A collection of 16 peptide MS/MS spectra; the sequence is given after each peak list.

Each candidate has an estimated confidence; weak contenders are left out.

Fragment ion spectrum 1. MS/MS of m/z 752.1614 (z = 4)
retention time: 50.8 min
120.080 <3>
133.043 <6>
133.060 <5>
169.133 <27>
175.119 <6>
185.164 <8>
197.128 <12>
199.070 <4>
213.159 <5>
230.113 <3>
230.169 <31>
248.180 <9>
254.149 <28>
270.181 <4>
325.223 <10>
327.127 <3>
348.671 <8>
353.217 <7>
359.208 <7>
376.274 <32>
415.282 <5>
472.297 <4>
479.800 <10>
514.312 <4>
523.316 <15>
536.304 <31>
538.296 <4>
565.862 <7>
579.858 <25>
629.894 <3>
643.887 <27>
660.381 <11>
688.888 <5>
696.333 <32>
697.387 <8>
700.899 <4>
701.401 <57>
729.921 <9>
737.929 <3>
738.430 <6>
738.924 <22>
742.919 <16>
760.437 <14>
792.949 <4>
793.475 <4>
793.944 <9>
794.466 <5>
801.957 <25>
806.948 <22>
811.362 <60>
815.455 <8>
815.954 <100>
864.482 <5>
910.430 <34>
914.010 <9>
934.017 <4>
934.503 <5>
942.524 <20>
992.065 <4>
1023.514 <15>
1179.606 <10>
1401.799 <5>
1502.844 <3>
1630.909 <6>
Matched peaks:
ion	m/z
b10^2	815.95
y4	811.36
b8^2	701.40
y5	910.43
y3	696.33
y1	376.27
cleaved tag	230.17
y2	536.30
int. PVG	254.15
int. PV-28	169.13
b7^2	643.89
b6^2	579.86
b10-18^2	806.95
b13^2	942.52
b9-18^2	742.92
y6	1023.51
b5^2	523.32
int. PV	197.13
y8	1179.61
b4^2	479.80
b12^2	914.01
int. VL-28	185.16
y3^2	348.67
int. PVGV	353.22
b1	359.21
b10	1630.91
immonium C(cam)	133.04
b11^2	864.48
b8	1401.80
b3^2	415.28
int. VL	213.16
b14^2	992.07
b13-17^2	934.02
int. GVL	270.18
b2	472.30
b5-18^2	514.31
b9	1502.84
int. TQ	230.11
Potential peptides:
#1 [+229.1629]-ELK[+229.1629]ESLQDTQPVGVLVDC[+57.0215]C[+57.0215]K[+229.1629] | secure, 99%
Formula: C121[13C]12H224N29[15N]3O41S2
Precursor error: -0.6 ppm
Precursor neutral mass: 3004.616 Da

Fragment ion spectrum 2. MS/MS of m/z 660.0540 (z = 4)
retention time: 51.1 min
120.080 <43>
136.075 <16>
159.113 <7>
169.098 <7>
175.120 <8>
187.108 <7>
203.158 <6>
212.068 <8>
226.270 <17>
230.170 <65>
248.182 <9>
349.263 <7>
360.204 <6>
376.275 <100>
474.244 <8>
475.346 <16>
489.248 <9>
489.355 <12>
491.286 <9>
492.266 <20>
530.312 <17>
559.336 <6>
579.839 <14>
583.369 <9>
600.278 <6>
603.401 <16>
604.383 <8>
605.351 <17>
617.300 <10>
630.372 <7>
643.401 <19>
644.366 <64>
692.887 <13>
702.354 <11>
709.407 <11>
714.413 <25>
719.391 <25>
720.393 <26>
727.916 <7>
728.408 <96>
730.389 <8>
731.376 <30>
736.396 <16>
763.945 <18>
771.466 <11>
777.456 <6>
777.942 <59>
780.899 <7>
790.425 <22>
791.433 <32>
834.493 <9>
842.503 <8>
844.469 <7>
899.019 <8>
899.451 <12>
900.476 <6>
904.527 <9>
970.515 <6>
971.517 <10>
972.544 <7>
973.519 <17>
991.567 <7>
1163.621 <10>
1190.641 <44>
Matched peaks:
ion	m/z
b5	731.38
b7	973.52
y5	617.30
y4	489.25
y1	175.12
y6	730.39
b6	844.47
y5-17	600.28
y3	360.20
b3	559.34
Potential peptides:
#1 [+229.1629]-ETVGDLEAMNEMNDELQENAR | probable, 90%
Formula: C103[13C]4H174N29[15N]O43S2
Precursor error: -1.1 ppm
Precursor neutral mass: 2636.187 Da

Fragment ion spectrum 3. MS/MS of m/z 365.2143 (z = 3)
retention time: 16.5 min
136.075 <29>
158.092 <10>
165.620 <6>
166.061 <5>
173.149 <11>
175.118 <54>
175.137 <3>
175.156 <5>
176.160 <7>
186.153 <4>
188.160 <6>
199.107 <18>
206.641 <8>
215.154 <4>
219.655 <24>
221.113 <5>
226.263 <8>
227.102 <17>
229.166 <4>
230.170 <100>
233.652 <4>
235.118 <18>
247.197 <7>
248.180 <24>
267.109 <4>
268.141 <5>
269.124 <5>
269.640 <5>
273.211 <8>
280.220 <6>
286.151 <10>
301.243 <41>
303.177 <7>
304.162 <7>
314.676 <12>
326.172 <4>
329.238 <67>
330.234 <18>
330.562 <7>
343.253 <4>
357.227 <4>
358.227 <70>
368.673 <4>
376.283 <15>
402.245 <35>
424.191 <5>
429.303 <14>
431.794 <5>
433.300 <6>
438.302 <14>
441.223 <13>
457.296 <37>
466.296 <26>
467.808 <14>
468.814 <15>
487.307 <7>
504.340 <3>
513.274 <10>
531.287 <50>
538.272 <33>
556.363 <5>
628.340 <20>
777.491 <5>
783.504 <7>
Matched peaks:
ion	m/z
cleaved tag	230.17
b1	329.24
y1	175.12
y4	531.29
a1	301.24
y3	402.25
b2	466.30
y5	628.34
a2	438.30
y5^2	314.68
y4-18	513.27
y2-17	286.15
y1-17	158.09
y2	303.18
b2^2	233.65
int. PEV	326.17
Potential peptides:
#1 [+229.1629]-VHPEVQR | secure, 99%
Formula: C45[13C]4H81N14[15N]O13
Precursor error: -2.9 ppm
Precursor neutral mass: 1092.621 Da

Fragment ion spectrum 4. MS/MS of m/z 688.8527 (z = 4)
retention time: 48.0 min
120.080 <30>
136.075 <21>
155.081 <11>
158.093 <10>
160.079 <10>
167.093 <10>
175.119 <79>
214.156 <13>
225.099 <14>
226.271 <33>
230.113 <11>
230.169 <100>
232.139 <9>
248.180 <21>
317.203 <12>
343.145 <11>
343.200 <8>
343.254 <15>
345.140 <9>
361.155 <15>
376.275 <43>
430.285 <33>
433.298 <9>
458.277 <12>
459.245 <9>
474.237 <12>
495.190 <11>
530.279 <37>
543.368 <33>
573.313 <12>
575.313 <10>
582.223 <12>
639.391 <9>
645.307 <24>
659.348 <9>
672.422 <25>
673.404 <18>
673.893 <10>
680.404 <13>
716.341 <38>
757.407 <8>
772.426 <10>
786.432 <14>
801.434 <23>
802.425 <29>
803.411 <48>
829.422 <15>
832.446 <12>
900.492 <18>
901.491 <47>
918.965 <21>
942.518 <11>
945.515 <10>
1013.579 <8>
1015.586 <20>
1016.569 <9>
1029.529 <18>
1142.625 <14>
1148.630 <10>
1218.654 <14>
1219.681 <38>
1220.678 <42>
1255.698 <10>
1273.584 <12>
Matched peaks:
ion	m/z
cleaved tag	230.17
y1	175.12
b6	901.49
y6	716.34
y4	530.28
b3	543.37
b2	430.29
immonium F	120.08
b4	672.42
y5	645.31
b15^2	918.97
b7	1029.53
b8	1142.63
b1	317.20
y12	1273.58
b9	1255.70
y1-17	158.09
int. SADA	345.14
y3	459.25
Potential peptides:
#1 [+229.1629]-SLLENDQLLSHGGQDLSADAFHR | secure, 99%
Formula: C115[13C]4H187N34[15N]O40
Precursor error: +1.4 ppm
Precursor neutral mass: 2751.382 Da

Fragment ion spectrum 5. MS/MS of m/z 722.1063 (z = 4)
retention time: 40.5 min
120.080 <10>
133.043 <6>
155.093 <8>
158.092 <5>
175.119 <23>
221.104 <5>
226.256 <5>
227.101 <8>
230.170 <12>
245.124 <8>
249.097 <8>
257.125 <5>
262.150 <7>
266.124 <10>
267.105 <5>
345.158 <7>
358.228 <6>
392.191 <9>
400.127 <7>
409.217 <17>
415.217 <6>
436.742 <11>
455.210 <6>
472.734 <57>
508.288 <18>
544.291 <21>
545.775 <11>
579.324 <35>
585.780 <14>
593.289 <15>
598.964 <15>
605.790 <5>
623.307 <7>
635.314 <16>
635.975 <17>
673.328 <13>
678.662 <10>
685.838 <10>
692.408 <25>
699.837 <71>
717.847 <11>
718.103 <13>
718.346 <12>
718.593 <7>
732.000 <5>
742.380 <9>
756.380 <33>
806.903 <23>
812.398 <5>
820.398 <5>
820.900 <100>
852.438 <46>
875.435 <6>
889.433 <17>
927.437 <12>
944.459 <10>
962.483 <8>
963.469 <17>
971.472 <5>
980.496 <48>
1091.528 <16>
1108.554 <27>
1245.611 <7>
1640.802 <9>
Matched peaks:
ion	m/z
b12^2	820.90
b10^2	699.84
b6^2	472.73
y8	980.50
y7	852.44
y5	579.32
b11^2	756.38
y9	1108.55
y6	692.41
y1	175.12
b3	544.29
y4	508.29
b13^2	889.43
y8-17	963.47
y3	409.22
b14^3	635.98
b9^2	635.31
y9-17	1091.53
b13^3	593.29
b8^2	585.78
p-17^4 M+1	718.10
b4	673.33
cleaved tag	230.17
b6-17	927.44
p-17^4	717.85
y9-18^2	545.78
immonium F	120.08
b6	944.46
int. HQ	266.12
b15^3	678.66
y3-17	392.19
b12	1640.80
y2-17	245.12
y8-18	962.48
int. PE	227.10
y10	1245.61
y10^2	623.31
y2	262.15
int. C[+57.0215]LA	345.16
immonium C(cam)	133.04
int. PEVE	455.21
b1	358.23
b5^2	415.22
b16^3	732.00
y1-17	158.09
int. QQ	257.13
y16^2	971.47
Potential peptides:
#1 [+229.1629]-QGEERDPEVELEHQQC[+57.0215]LAVFSR | secure, 99%
Formula: C119[13C]4H194N35[15N]O42S
Precursor error: -0.5 ppm
Precursor neutral mass: 2884.396 Da

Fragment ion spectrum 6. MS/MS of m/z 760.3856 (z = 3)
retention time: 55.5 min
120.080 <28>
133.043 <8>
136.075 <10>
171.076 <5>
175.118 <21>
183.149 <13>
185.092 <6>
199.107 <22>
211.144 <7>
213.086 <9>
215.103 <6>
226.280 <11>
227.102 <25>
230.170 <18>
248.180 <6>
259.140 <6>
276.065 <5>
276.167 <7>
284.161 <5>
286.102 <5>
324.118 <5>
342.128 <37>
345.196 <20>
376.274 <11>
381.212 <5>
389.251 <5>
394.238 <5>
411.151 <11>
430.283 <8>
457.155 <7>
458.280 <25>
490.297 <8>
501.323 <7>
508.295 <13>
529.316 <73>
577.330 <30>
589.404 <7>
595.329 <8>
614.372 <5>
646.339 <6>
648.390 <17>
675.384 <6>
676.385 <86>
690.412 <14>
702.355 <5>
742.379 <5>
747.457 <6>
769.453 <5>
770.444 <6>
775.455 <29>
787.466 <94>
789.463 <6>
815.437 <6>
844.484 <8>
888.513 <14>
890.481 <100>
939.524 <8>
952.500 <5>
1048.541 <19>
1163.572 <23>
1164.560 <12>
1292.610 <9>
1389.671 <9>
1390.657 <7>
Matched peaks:
ion	m/z
b6	890.48
y7	787.47
b4	676.39
b3	529.32
int. DPE	342.13
y5	577.33
b5	775.46
immonium F	120.08
b2	458.28
int. PE	227.10
y10	1163.57
int. TP	199.11
y1	175.12
b1	345.20
y9	1048.54
cleaved tag	230.17
a4	648.39
y8	888.51
y6	690.41
int. PL-28	183.15
y12	1389.67
y11	1292.61
int. DP	213.09
immonium C(cam)	133.04
a2	430.28
y4	490.30
a3	501.32
y2	276.17
int. PL	211.14
int. DPED	457.16
y2-17	259.14
a5	747.46
int. VD	215.10
y7-17	770.44
int. DP-28	185.09
y7-18	769.45
y7^2	394.24
y3	389.25
int. DPE-18	324.12
int. DC[+57.0215]	276.07
Potential peptides:
#1 [+229.1629]-DLAFVDPEDC[+57.0215]TPLSTITR | secure, 99%
Formula: C96[13C]4H160N23[15N]O34S
Precursor error: -0.2 ppm
Precursor neutral mass: 2278.135 Da

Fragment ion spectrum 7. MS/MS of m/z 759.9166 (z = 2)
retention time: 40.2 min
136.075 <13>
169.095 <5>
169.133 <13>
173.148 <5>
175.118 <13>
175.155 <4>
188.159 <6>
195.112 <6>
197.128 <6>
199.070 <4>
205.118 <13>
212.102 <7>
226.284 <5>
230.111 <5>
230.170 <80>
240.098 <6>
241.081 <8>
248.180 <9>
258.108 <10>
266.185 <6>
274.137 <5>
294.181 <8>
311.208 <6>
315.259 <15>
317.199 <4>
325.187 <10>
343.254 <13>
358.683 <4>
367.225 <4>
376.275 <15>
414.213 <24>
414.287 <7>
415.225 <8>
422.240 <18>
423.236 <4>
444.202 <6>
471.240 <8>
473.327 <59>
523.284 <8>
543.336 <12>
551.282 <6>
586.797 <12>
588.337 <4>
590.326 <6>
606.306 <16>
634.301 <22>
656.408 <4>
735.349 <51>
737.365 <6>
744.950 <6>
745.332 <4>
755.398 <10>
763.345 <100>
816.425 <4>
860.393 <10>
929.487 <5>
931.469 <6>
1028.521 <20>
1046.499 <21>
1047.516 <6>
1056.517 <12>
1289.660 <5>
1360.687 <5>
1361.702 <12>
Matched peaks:
ion	m/z
cleaved tag	230.17
y2	473.33
b7	1046.50
y1	376.28
a1	315.26
b1	343.25
b3	543.34
b2	414.29
b6	931.47
b4	656.41
Potential peptides:
#1 [+229.1629]-IAELC[+57.0215]DDPK[+229.1629] | secure, 99%
Formula: C60[13C]8H113N13[15N]2O21S
Precursor error: +1.4 ppm
Precursor neutral mass: 1517.819 Da

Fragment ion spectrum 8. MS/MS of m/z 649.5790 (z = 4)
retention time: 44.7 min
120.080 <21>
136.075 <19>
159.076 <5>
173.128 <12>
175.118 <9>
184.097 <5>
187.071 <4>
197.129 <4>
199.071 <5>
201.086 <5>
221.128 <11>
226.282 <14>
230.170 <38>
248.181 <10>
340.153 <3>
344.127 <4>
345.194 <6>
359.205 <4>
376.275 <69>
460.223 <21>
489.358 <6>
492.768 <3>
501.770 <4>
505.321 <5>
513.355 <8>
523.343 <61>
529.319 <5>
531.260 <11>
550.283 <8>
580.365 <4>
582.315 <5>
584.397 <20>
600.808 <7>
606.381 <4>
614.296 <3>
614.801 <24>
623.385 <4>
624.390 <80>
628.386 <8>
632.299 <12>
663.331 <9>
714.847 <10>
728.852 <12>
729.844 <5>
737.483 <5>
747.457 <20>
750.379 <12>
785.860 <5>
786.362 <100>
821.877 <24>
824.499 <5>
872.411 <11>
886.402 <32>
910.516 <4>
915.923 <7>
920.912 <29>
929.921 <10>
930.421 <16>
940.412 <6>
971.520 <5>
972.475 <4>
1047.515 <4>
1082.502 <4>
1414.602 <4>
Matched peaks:
ion	m/z
b12^2	786.36
y3	624.39
y1	376.28
y2	523.34
cleaved tag	230.17
b14^2	886.40
b15-18^2	920.91
b9^2	614.80
b13^2	821.88
immonium F	120.08
b2	460.22
b15^2 M+1	930.42
b4	632.30
b11^2	728.85
b3	531.26
b15^2	929.92
b10^2	663.33
b8^2	550.28
b1	345.19
y5	824.50
int. DA-28	159.08
y4	737.48
int. AE	201.09
y3-18	606.38
int. PV	197.13
int. DA	187.07
int. PMD	344.13
b4-18	614.30
b7^2	492.77
Potential peptides:
#1 [+229.1629]-DDATPVRDEPMDAESITFK[+229.1629] | secure, 99%
Formula: C106[13C]8H181N25[15N]2O39S
Precursor error: -2.7 ppm
Precursor neutral mass: 2594.287 Da

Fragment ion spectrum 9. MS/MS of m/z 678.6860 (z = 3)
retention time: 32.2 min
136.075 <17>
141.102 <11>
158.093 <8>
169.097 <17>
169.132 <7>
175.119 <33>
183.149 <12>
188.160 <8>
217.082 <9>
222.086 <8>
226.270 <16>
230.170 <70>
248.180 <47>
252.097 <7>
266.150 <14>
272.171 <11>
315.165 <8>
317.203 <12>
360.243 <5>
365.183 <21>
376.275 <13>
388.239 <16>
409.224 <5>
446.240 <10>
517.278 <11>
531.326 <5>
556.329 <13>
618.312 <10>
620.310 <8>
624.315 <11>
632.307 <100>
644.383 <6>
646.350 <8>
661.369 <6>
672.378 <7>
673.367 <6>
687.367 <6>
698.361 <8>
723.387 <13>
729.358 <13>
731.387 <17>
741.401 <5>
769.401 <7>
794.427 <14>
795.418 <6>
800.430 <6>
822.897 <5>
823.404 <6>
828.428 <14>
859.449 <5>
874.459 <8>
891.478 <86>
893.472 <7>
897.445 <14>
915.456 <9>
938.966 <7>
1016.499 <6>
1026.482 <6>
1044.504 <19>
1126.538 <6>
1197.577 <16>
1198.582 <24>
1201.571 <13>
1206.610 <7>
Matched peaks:
ion	m/z
b4	632.31
y8	891.48
cleaved tag	230.17
y1	175.12
b8	1044.50
int. PA	169.10
b2	388.24
b6	828.43
b7-18	897.45
y7	794.43
b5	729.36
y6	723.39
b1	317.20
y2	272.17
int. PA-28	141.10
y5	624.32
b3	517.28
y8^2	446.24
b7	915.46
int. SE	217.08
int. PAVSQH	620.31
y1-17	158.09
y8-17	874.46
int. VSQ	315.17
y11	1206.61
a6	800.43
b8-18	1026.48
y3	409.22
a2	360.24
Potential peptides:
#1 [+229.1629]-SAEDPVSEVPAVSQHPR | secure, 99%
Formula: C84[13C]4H141N24[15N]O30
Precursor error: -0.9 ppm
Precursor neutral mass: 2033.036 Da

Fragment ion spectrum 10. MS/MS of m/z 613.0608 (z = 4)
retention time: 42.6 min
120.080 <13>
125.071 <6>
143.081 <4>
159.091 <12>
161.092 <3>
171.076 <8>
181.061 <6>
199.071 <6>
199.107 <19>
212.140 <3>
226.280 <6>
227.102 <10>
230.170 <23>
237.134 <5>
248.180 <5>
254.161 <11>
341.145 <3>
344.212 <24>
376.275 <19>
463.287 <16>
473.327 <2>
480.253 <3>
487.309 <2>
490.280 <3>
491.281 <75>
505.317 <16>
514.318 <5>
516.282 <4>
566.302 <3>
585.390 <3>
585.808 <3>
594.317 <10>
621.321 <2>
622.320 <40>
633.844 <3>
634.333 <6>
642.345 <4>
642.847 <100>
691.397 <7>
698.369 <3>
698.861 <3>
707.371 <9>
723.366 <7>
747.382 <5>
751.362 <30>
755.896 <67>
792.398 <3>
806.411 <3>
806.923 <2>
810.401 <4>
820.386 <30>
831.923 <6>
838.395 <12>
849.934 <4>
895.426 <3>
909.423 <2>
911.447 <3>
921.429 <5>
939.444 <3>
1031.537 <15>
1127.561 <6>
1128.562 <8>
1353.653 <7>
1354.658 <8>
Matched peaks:
ion	m/z
y8^2	642.85
b2	491.28
y10^2	755.90
b3	622.32
b4	751.36
b5-18	820.39
b1	344.21
cleaved tag	230.17
y1	376.28
int. TP	199.11
a2	463.29
y2	505.32
y6	1031.54
immonium F	120.08
immonium W	159.09
b5	838.40
int. PR	254.16
int. PE	227.10
y7^2	594.32
y9^2	707.37
a4	723.37
y3	691.40
y8-17^2	634.33
b6-18	921.43
y10-17^2	747.38
y12^2	849.93
a5	810.40
y8-18^2	633.84
y11^2	806.41
y9-17^2	698.86
y9-18^2	698.37
a6	911.45
y7-17^2	585.81
int. PEPR	480.25
int. PNE	341.15
b6	939.44
y2-18	487.31
Potential peptides:
#1 [+229.1629]-NFMESTPEPRPNEWEK[+229.1629] | secure, 99%
Formula: C103[13C]8H167N25[15N]2O33S
Precursor error: -0.3 ppm
Precursor neutral mass: 2448.214 Da

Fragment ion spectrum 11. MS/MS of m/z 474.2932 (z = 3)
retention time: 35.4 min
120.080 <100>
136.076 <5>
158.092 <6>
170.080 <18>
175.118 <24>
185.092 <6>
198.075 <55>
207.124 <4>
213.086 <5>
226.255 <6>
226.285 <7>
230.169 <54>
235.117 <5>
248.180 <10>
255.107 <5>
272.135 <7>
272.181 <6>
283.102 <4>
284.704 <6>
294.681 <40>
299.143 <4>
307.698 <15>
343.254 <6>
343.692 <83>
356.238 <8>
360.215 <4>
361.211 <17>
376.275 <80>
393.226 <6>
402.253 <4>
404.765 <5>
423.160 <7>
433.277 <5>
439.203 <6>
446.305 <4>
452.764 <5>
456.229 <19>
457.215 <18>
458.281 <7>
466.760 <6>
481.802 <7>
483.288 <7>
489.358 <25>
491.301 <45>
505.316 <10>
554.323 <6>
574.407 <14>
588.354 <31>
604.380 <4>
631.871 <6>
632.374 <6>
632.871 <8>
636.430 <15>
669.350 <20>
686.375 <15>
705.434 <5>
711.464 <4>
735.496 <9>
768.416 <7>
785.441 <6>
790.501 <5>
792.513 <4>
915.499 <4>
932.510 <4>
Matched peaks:
ion	m/z
immonium F	120.08
b4^2	343.69
y1	376.28
cleaved tag	230.17
y2	489.36
b4-17	669.35
b4	686.38
y3	636.43
y4	735.50
b2-17	483.29
b5-17	768.42
b5^2	393.23
b6^2	466.76
b5	785.44
b3-17	554.32
y6-17^2	452.76
b6	932.51
Potential peptides:
#1 [+229.1629]-RNADVFLK[+229.1629] | secure, 99%
Formula: C59[13C]8H111N15[15N]2O16
Precursor error: -1.8 ppm
Precursor neutral mass: 1419.858 Da

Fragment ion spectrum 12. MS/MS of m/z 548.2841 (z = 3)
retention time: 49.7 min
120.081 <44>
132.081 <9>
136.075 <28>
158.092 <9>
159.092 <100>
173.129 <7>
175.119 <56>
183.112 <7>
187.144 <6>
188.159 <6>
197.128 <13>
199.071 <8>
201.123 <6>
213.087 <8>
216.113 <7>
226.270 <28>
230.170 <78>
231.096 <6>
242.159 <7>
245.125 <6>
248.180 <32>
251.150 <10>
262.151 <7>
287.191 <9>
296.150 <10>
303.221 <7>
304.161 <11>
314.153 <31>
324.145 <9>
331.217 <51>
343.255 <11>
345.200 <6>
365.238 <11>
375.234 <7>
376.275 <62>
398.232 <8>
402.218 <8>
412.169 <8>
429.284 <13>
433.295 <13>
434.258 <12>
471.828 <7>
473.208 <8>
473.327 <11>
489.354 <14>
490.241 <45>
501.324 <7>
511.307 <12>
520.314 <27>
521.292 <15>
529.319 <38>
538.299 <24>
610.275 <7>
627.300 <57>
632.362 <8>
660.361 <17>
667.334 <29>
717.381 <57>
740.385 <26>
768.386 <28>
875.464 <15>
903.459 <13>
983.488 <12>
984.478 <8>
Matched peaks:
ion	m/z
immonium W	159.09
cleaved tag	230.17
b5	717.38
y4	627.30
y1	175.12
b1	331.22
y3	490.24
b3	529.32
y4^2	314.15
y5	740.39
b4	660.36
a6	875.46
b6	903.46
y7	983.49
b3-18	511.31
y2	304.16
int. HW-28	296.15
int. LH	251.15
y1-17	158.09
int. HW	324.15
a4	632.36
a1	303.22
a3	501.32
y4-17	610.28
Potential peptides:
#1 [+229.1629]-TPTMGWLHWER | secure, 99%
Formula: C73[13C]4H112N19[15N]O18S
Precursor error: +1.0 ppm
Precursor neutral mass: 1641.830 Da

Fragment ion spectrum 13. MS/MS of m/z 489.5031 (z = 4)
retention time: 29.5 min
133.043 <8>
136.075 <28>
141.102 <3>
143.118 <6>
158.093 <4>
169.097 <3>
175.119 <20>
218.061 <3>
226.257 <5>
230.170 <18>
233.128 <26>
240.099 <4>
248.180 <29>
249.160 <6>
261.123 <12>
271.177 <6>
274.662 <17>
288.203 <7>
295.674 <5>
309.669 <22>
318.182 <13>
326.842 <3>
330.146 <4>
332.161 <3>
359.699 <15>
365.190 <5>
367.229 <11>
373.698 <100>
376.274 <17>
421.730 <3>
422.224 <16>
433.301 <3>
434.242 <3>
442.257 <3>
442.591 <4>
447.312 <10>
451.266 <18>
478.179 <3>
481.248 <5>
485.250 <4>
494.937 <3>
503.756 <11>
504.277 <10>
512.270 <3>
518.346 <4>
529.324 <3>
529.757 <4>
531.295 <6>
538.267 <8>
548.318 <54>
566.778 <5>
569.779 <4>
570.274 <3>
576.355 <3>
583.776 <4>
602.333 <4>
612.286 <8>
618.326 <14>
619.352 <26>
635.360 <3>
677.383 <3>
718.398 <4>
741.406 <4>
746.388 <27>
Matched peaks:
ion	m/z
b4^2	373.70
y4	548.32
immonium Y	136.08
b4	746.39
int. PY-28	233.13
y5	619.35
b3^2	309.67
y1	175.12
cleaved tag	230.17
y3	451.27
y4^2	274.66
b5^2	422.22
b3	618.33
int. PY	261.12
b6^2	503.76
b1	367.23
b8^2	612.29
immonium C(cam)	133.04
y2	288.20
y2-17	271.18
y4-17	531.30
a4	718.40
y1-17	158.09
y5-17	602.33
p-17^4	485.25
b7^2	583.78
int. C[+57.0215]G	218.06
y3-17	434.24
int. AP-28	141.10
int. AP	169.10
int. APY	332.16
Potential peptides:
#1 [+229.1629]-HHNQPYC[+57.0215]GIAPYIR | secure, 99%
Formula: C85[13C]4H132N25[15N]O22S
Precursor error: -0.1 ppm
Precursor neutral mass: 1953.983 Da

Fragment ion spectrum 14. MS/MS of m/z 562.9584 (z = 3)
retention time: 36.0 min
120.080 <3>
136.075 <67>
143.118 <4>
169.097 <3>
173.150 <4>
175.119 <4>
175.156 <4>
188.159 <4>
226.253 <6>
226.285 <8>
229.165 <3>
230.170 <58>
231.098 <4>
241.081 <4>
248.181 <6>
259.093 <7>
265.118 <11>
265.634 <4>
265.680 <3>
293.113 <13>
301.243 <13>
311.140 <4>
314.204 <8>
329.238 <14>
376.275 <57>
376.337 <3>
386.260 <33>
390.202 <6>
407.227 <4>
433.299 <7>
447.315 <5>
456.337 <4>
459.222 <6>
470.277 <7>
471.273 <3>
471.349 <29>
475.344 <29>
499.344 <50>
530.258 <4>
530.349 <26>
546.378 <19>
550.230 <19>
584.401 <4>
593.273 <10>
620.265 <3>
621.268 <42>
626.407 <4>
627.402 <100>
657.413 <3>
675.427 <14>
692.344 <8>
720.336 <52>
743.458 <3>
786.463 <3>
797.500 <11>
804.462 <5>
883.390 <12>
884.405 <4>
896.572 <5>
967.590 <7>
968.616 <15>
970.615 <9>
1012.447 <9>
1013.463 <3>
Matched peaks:
ion	m/z
immonium Y	136.08
cleaved tag	230.17
y1	376.28
b4	720.34
b3	621.27
y2	475.34
b2	550.23
y3	546.38
y4	675.43
b5	883.39
a3	593.27
b6	1012.45
a4	692.34
b1	390.20
y5	804.46
y4-18	657.41
y5-18	786.46
Potential peptides:
#1 [+229.1629]-C[+57.0215]C[+57.0215]AVYEEAVK[+229.1629] | secure, 99%
Formula: C67[13C]8H121N15[15N]2O22S2
Precursor error: +0.7 ppm
Precursor neutral mass: 1685.853 Da

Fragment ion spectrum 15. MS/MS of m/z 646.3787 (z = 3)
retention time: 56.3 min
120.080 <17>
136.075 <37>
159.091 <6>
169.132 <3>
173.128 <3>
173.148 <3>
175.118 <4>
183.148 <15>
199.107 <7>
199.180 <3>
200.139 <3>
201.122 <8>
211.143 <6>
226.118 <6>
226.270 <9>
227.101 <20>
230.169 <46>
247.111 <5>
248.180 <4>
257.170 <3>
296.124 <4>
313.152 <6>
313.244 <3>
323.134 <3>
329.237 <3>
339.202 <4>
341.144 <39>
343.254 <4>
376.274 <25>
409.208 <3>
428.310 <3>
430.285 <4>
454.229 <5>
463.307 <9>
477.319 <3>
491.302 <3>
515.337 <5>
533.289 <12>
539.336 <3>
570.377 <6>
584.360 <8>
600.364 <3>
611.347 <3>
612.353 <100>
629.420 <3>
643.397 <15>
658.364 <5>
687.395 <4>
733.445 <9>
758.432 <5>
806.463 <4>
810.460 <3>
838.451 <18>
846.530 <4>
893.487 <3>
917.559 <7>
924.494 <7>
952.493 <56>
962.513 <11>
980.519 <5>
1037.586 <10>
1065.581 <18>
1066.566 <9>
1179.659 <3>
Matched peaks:
ion	m/z
cleaved tag	230.17
immonium Y	136.08
y1	376.27
b4	733.45
b6	917.56
b3	570.38
y5	758.43
y4	687.40
b5	846.53
b1	329.24
y2^2	257.17
y3	600.36
Potential peptides:
#1 [+229.1629]-VIQYLAYVASSHK[+229.1629] | secure, 99%
Formula: C85[13C]8H147N19[15N]2O23
Precursor error: -2.3 ppm
Precursor neutral mass: 1936.114 Da

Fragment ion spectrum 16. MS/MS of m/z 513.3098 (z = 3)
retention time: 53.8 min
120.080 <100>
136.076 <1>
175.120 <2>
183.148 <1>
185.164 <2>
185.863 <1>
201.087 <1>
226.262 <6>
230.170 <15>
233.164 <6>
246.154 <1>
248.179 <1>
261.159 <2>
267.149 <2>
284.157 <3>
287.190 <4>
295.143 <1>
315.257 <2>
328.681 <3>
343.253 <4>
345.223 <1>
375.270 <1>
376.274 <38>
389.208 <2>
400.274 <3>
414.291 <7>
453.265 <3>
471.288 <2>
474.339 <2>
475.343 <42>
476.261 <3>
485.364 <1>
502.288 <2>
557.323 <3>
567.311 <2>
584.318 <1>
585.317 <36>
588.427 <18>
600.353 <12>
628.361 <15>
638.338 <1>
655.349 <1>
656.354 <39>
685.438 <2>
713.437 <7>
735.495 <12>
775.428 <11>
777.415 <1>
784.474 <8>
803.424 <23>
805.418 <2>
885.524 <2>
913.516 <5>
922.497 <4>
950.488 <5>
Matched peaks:
ion	m/z
immonium F	120.08
y2	475.34
b5	656.35
y1	376.27
b4	585.32
b6	803.42
y3	588.43
a5	628.36
cleaved tag	230.17
y4	735.50
a6	775.43
int. FL-28	233.16
b7	950.49
b1	287.19
a7	922.50
a4	557.32
b3-18	453.27
int. FF-28	267.15
b4-18	567.31
int. FL	261.16
int. FF	295.14
b5-18	638.34
Potential peptides:
#1 [+229.1629]-GPSNAFFLVK[+229.1629] | secure, 99%
Formula: C68[13C]8H118N14[15N]2O17
Precursor error: +0.4 ppm
Precursor neutral mass: 1536.908 Da

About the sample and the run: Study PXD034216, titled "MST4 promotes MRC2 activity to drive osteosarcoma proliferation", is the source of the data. The sample originates from Homo sapiens. Experimental condition: strain: SaOS-2; material: osteosarcoma cells; tmt mix: MST4 overexpression and empty vector control, three replicates each. The digestion used trypsin. Instrument: Orbitrap Fusion (fragmentation by HCD).